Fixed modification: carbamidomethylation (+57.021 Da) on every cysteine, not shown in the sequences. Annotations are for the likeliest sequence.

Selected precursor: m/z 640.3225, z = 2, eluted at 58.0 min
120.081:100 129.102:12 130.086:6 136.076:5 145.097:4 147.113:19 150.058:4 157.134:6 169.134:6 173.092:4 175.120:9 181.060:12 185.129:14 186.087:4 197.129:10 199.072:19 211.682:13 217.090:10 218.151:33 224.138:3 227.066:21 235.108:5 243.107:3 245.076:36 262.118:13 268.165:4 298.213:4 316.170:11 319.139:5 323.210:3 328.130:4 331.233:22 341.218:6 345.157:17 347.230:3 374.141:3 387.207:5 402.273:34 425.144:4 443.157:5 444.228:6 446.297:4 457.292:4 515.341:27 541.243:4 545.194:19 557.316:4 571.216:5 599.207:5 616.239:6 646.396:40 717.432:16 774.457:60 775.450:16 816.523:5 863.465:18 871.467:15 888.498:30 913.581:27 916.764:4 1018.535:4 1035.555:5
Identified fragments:
- 120.081: immonium F
- 129.102: y1-H2O+
- 130.086: y1-NH3+
- 147.113: y1+
- 157.134: internal-LA-CO
- 185.129: internal-LA
- 218.151: y2+
- 227.066: b2-H2O+
- 243.107: internal-NGA
- 245.076: b2+
- 262.118: internal-FN
- 298.213: internal-LAL
- 316.170: internal-AML
- 319.139: internal-FNG
- 331.233: y3+
- 374.141: b3-H2O+
- 387.207: internal-AMLA
- 402.273: y4+
- 545.194: b5-H2O+
- 616.239: b6-H2O+
- 646.396: y6+
- 717.432: y7+
- 774.457: y8+
- 871.467: y9-NH3+
- 888.498: y9+
- 1018.535: y10-NH3+
- 1035.555: y10+
Proposed sequence: EDFNGAMLALAK [0.99]
PTMs: none
Precursor mass error: +2.0 ppm
Explained intensity: 66%
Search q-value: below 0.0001
Measured neutral mass: 1278.630 Da

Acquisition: Sample species: Brucella abortus. Recorded for this sample: strain: 104-M; material: cells. The proteins underwent trypsin digestion. The data come from Q Exactive.